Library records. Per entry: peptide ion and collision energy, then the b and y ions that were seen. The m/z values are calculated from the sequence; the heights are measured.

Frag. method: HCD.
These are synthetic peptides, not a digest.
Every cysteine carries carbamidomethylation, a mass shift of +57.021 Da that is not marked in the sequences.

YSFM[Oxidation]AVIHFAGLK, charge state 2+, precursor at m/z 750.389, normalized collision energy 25
1353.666   109 b12
1240.582   54 b11
1183.560   109 b10
1112.523   36 b9
1102.608   254 y10
965.455   109 b8
955.572   545 y9
884.535   363 y8
828.396   54 b7
785.467   636 y7
715.312   145 b6
672.383   527 y6
668.858   400 y12(2+)
625.342   999 y11(2+)
616.244   127 b5
551.807   200 y10(2+)
545.206   182 b4
535.324   200 y5
398.171   36 b3
388.255   145 y4
317.218   218 y3
260.197   36 y2
251.103   73 b2
147.113   164 y1

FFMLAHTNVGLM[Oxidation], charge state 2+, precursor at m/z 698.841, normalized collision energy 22
1231.629   480 b11
1118.545   210 b10
1102.538   190 y10
1061.524   430 b9
971.498   110 y9
962.455   90 b8
858.414   120 y8
848.412   40 b7
787.377   60 y7
747.365   40 b6
650.318   20 y6
625.307   20 y11(2+)
616.318   70 b11(2+)
610.306   20 b5
559.776   80 b10(2+)
551.773   70 y10(2+)
549.270   20 y5
539.269   30 b4
435.227   100 y4
426.185   70 b3
336.159   390 y3
295.144   230 b2
279.137   180 y2
166.053   999 y1

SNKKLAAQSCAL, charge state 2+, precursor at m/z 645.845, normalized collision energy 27
1159.589   40 b11
1089.609   140 y10
1088.552   140 b10
961.514   200 y9
928.521   240 b9
841.489   519 b8
833.419   90 y8
720.334   130 y7
713.430   320 b7
649.297   210 y6
642.393   509 b6
602.329   50 y11(2+)
580.298   999 b11(2+)
578.260   170 y5
544.779   509 b10(2+)
481.260   30 y9(2+)
464.764   90 b9(2+)
458.272   150 b4
450.202   250 y4
421.248   30 b8(2+)
363.170   260 y3
330.177   80 b3
203.139   170 y2
202.082   140 b2
132.102   90 y1